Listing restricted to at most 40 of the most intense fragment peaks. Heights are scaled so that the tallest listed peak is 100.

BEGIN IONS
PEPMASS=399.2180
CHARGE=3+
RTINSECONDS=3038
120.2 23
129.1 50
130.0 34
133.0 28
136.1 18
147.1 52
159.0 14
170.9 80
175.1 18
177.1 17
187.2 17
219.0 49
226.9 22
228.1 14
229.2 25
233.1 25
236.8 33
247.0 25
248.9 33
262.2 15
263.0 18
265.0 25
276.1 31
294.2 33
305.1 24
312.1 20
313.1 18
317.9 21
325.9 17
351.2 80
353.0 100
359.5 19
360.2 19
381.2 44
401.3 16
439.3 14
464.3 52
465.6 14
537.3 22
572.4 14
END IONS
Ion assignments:
147.1: y1 +K
294.2: y2 +F
351.2: y3 +G
464.3: y4 +L
229.2: b2 +ID
360.2: b3 +M
129.1: y1-H2O
276.1: y2-H2O
120.2: Imm-F
Assignment: IDMATTVLGFK - 99%
PTMs: none
Theoretical neutral mass: 1194.6318 Da
Precursor mass error: +0.3 ppm
Intensity explained: 31%
Backbone bonds with an ion: 6 of 10
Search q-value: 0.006
Order not shown by the fragments: I1-D2, A4-V7

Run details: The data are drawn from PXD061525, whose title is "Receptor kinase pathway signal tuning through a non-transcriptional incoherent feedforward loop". Origin (species): Arabidopsis thaliana. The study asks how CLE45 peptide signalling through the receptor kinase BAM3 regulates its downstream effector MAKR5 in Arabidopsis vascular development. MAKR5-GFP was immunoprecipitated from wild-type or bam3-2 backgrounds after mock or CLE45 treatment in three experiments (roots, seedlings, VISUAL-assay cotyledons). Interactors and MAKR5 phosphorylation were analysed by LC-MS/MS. The sample: treatment: CLE45 peptide; material: roots; dose: 20 nM; time: 3 h treatment; extract: anti-GFP immunoprecipitate, gel lane 15-250 kDa. The protease here was trypsin. What were the spectra measured on? Orbitrap Fusion. The fragment scans are low resolution (about ±0.5 m/z).